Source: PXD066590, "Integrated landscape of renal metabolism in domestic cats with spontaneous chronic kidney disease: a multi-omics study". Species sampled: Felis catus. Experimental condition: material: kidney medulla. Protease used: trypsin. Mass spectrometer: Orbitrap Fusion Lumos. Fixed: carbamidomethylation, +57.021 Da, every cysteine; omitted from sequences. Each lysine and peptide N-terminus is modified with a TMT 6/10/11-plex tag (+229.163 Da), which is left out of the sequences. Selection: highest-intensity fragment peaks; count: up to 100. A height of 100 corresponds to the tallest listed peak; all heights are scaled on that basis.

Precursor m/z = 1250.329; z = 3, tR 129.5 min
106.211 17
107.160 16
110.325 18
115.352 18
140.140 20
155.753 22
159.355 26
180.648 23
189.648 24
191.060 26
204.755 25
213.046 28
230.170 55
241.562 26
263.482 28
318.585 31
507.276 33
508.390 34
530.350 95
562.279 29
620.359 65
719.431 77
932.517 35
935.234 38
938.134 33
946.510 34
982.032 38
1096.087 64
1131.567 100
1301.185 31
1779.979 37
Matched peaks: 530.35 is y3, 1131.57 is y8, 507.28 is b2, 620.36 is b3, 719.43 is b4, 946.51 is b12²⁺, 982.03 is b13²⁺, 1096.09 is b15²⁺, 1301.19 is b19-NH3²⁺, 230.17 is tag ion
Interpretation: YNIVPEKEESPFALDVQTVPQTCDGPK [probable, 90%]
Explained intensity: 52% | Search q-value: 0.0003 | Precursor neutral mass: 3747.965 Da